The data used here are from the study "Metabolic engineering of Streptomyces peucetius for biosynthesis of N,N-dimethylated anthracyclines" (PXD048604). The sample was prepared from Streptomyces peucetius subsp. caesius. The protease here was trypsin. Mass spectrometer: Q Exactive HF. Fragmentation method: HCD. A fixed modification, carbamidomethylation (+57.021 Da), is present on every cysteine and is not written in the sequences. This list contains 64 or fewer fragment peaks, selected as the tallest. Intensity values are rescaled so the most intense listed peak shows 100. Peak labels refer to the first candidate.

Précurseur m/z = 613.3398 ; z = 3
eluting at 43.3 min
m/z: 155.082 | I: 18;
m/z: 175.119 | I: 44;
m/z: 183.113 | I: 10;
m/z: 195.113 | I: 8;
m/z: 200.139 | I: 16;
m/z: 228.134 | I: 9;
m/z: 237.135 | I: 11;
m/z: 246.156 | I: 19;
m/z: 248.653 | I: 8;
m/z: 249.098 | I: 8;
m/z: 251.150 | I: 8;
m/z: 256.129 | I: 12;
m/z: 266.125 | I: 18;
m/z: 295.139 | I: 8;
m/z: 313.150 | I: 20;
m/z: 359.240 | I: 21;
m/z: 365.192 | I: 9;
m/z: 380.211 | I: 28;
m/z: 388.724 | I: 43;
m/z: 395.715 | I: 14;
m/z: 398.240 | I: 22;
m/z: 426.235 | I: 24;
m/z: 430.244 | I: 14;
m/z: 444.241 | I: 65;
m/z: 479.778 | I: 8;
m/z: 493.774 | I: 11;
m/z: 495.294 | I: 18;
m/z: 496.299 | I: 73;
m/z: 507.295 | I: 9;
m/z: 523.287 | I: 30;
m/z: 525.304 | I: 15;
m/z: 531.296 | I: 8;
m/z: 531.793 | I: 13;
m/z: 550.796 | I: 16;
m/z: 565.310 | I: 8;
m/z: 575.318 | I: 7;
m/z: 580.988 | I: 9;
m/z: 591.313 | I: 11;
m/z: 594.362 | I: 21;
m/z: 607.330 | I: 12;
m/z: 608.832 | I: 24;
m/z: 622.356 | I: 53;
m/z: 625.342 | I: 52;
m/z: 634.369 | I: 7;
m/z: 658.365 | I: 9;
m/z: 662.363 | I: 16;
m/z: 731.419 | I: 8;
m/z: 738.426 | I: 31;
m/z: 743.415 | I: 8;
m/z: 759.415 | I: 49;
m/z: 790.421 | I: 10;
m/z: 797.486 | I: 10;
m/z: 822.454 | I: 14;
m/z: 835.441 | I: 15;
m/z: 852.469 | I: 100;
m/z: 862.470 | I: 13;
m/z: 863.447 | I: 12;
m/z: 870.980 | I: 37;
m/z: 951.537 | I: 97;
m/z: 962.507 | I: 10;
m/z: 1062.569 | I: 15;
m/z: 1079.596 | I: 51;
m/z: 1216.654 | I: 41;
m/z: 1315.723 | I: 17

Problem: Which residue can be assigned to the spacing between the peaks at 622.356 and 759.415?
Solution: The two peaks differ by 137.059; this matches histidine (H), residue mass 137.059.

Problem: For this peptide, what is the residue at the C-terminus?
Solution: R (arginine).

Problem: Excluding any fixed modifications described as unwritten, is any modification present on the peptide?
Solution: No modification to report.

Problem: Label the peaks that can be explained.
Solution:
ion	m/z
y1	175.119
y2	246.156
y3	359.240
y4	496.299
y4++	248.653
y5	625.342
y6	738.426
y7	852.469
y8	951.537
y9	1079.596
y10	1216.654
y10++	608.832
y11	1315.723
y11++	658.365
y13++	743.415
y15++	822.454
y16++	870.980
y16+++	580.988
b2	195.113
b6	523.287
b7	622.356
b8	759.415
b8++	380.211
b9++	444.241
b10++	493.774
b11++	550.796
y7-NH3	835.441
y9-NH3	1062.569
y9-H2O++	531.296
y9-NH3++	531.793
y16-NH3++	862.470
a6	495.294
a7	594.362
a8	731.419
internal PG	155.082
internal QV-CO	200.139
internal QV	228.134
internal VH	237.135
internal HL	251.150
internal PGT	256.129
internal HQ	266.125
internal PGTG	313.150
internal VHQ	365.192
internal PGTGI	426.235
internal PGTGIV	525.304

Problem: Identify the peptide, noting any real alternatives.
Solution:
* PPGTGIVHQVNIEHLAR [99%]